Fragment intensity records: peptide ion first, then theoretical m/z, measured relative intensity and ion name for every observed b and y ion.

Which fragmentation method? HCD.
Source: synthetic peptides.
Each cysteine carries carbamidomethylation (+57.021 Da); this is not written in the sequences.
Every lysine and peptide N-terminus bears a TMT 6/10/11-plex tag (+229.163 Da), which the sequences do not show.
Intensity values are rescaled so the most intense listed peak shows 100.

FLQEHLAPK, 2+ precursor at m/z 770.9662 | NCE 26
-----
1. (376.276 15) y1
2. (377.239 15) b1
3. (442.745 2) b5^2+
4. (473.328 100) y2
5. (490.323 15) b2
6. (534.806 3) b7^2+
7. (544.366 43) y3
8. (582.851 6) y8^2+
9. (618.381 16) b3
10. (657.450 18) y4
11. (747.424 31) b4
12. (794.509 21) y5
13. (884.483 28) b5
14. (923.551 11) y6
15. (997.567 38) b6
16. (1051.610 8) y7
17. (1068.604 57) b7
18. (1164.694 10) y8
-----

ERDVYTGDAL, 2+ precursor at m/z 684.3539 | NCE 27
-----
1. (132.102 2) y1
2. (203.139 4) y2
3. (359.213 2) b1
4. (446.740 3) b5^2+
5. (476.235 2) y5
6. (497.264 4) b6^2+
7. (525.775 2) b7^2+
8. (583.288 100) b8^2+
9. (618.807 33) b9^2+
10. (630.341 9) b3
11. (639.298 1) y6
12. (729.409 1) b4
13. (738.367 3) y7
14. (892.473 1) b5
15. (1165.569 2) b8
-----

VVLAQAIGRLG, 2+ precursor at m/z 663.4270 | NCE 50
-----
1. (189.123 15) y2
2. (329.239 100) b1
3. (345.224 8) y3
4. (402.246 13) y4
5. (428.307 78) b2
6. (515.330 6) y5
7. (541.391 74) b3
8. (586.367 8) y6
9. (612.428 48) b4
10. (714.426 3) y7
11. (740.487 22) b5
12. (785.463 6) y8
13. (811.524 8) b6
14. (898.547 4) y9
15. (981.629 1) b8
16. (997.615 6) y10
-----

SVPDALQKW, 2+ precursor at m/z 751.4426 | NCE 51
-----
1. (317.202 100) b1
2. (416.271 24) b2
3. (562.355 6) y2
4. (628.350 29) b4
5. (690.414 2) y3
6. (699.387 6) b5
-----

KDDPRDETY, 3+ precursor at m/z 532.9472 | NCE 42
-----
1. (182.081 6) y1
2. (283.129 2) y2
3. (294.218 1) b1^2+
4. (351.731 17) b2^2+
5. (409.245 100) b3^2+
6. (457.771 1) b4^2+
7. (780.352 41) y6
8. (817.482 2) b3
-----

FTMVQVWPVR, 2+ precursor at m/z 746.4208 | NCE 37
-----
1. (175.119 66) y1
2. (274.187 3) y2
3. (371.240 37) y3
4. (377.239 41) b1
5. (478.286 29) b2
6. (557.319 20) y4
7. (609.327 49) b3
8. (656.388 10) y5
9. (708.395 50) b4
10. (784.446 17) y6
11. (836.454 100) b5
12. (883.515 19) y7
13. (935.522 73) b6
14. (1014.555 19) y8
15. (1115.603 47) y9
16. (1121.602 16) b7
17. (1218.654 2) b8
-----

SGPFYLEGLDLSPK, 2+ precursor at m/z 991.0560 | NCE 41
-----
1. (317.202 33) b1
2. (374.224 27) b2
3. (376.276 28) y1
4. (471.276 5) b3
5. (473.328 100) y2
6. (560.361 20) y3
7. (618.345 31) b4
8. (673.445 14) y4
9. (781.408 30) b5
10. (788.472 4) y5
11. (894.492 10) b6
12. (901.556 1) y6
13. (958.577 4) y7
14. (1023.535 9) b7
15. (1080.556 7) b8
16. (1087.620 2) y8
17. (1193.640 2) b9
18. (1200.704 1) y9
19. (1308.667 10) b10
20. (1421.751 1) b11
-----

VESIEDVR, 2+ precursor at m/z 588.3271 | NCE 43
-----
1. (175.119 31) y1
2. (274.187 100) y2
3. (329.239 11) b1
4. (389.214 3) y3
5. (458.281 13) b2
6. (545.313 16) b3
7. (658.397 6) b4
8. (718.373 2) y6
9. (787.440 5) b5
10. (847.416 2) y7
11. (902.467 14) b6
-----

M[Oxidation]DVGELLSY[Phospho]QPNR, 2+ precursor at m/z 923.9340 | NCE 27
-----
1. (175.119 38) y1
2. (289.162 7) y2
3. (377.206 35) b1
4. (386.215 60) y3
5. (492.233 100) b2
6. (514.273 23) y4
7. (591.301 42) b3
8. (757.303 17) y5
9. (777.365 37) b5
10. (844.335 48) y6
11. (890.449 21) b6
12. (957.419 35) y7
13. (1003.533 32) b7
14. (1070.503 33) y8
15. (1090.565 9) b8
16. (1256.567 36) y10
17. (1355.635 48) y11
18. (1461.653 17) b10
19. (1470.662 12) y12
20. (1672.749 8) b12
-----

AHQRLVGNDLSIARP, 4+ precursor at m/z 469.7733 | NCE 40
-----
1. (116.071 5) y1
2. (219.637 3) b2^2+
3. (272.166 3) y5^2+
4. (279.175 2) b5^3+
5. (283.666 1) b3^2+
6. (301.207 7) b1
7. (312.198 2) b6^3+
8. (331.205 1) b7^3+
9. (343.209 32) y3
10. (361.717 13) b4^2+
11. (369.219 3) b8^3+
12. (407.561 2) b9^3+
13. (418.259 6) b5^2+
14. (438.266 5) b2
15. (456.293 22) y4
16. (467.793 7) b6^2+
17. (496.304 14) b7^2+
18. (543.325 69) y5
19. (553.325 29) b8^2+
20. (566.325 4) b3
21. (610.839 100) b9^2+
22. (656.409 2) y6
23. (667.381 2) b10^2+
-----

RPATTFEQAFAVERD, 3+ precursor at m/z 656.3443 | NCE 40
-----
1. (134.045 4) y1
2. (193.639 5) b1^2+
3. (290.146 54) y2
4. (328.208 5) b4^2+
5. (378.732 23) b5^2+
6. (386.271 16) b1
7. (419.188 11) y3
8. (452.266 25) b6^2+
9. (516.787 93) b7^2+
10. (518.257 34) y4
11. (580.817 100) b8^2+
12. (589.294 61) y5
13. (616.335 62) b9^2+
14. (689.869 24) b10^2+
15. (725.388 13) b11^2+
16. (736.362 65) y6
17. (756.457 16) b5
18. (807.400 65) y7
19. (903.525 11) b6
20. (935.458 33) y8
21. (1032.568 26) b7
22. (1064.501 15) y9
23. (1211.569 9) y10
-----

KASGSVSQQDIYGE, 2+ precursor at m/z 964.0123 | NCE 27
-----
1. (148.060 1) y1
2. (368.145 5) y3
3. (538.329 1) b7^2+
4. (587.428 2) b1
5. (602.359 3) b8^2+
6. (658.465 2) b2
7. (666.388 12) b9^2+
8. (723.901 95) b10^2+
9. (745.497 1) b3
10. (780.443 100) b11^2+
11. (861.975 66) b12^2+
12. (889.551 2) b5
13. (890.486 21) b13^2+
14. (988.619 7) b6
15. (1075.651 3) b7
16. (1203.710 6) b8
17. (1331.768 3) b9
18. (1446.795 2) b10
19. (1559.879 1) b11
-----